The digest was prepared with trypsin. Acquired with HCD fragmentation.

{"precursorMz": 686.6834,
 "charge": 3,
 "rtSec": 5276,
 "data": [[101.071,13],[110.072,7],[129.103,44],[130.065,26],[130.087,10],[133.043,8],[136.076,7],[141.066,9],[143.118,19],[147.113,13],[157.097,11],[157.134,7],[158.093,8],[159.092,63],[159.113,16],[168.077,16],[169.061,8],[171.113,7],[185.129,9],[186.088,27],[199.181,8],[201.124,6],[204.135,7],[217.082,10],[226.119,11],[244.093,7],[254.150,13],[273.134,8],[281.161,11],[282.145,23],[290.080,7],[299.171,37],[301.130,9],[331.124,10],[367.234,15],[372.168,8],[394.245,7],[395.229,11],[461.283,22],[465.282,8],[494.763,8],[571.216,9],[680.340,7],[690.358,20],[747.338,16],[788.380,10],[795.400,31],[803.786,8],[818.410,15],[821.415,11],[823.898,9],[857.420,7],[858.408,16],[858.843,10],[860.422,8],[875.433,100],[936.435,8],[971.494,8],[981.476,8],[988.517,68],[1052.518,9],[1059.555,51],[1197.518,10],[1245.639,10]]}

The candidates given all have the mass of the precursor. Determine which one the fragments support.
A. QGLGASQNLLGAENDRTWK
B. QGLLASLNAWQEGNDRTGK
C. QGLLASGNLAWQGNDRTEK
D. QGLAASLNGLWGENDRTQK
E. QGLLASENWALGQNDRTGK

It is E, QGLLASENWALGQNDRTGK.

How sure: very strong, 99%
Assignments: 101.071 (a1) | 129.103 (y1-H2O) | 130.087 (y1-NH3) | 143.118 (GL-CO internal) | 147.113 (y1) | 157.134 (LA-CO internal) | 158.093 (a2) | 159.092 (imm W) | 168.077 (b2-H2O) | 169.061 (b2-NH3) | 171.113 (GL internal) | 185.129 (LA internal) | 186.088 (b2) | 204.135 (y2) | 217.082 (SE internal) | 244.093 (EN internal) | 273.134 (NW-CO internal) | 281.161 (b3-H2O) | 282.145 (b3-NH3) | 299.171 (b3) | 301.130 (NW internal) | 331.124 (SEN internal) | 372.168 (NWA internal) | 394.245 (b4-H2O) | 395.229 (b4-NH3) | 461.283 (y4) | 465.282 (b5-H2O) | 494.763 (y9^2) | 680.340 (y12^2) | 690.358 (y6) | 788.380 (y14^2) | 795.400 (b8-H2O) | 818.410 (y7) | 823.898 (y15^2) | 857.420 (y8-H2O) | 858.408 (y8-NH3) | 875.433 (y8) | 971.494 (y9-NH3) | 981.476 (b9-H2O) | 988.517 (y9) | 1052.518 (b10-H2O) | 1059.555 (y10) | 1245.639 (y11)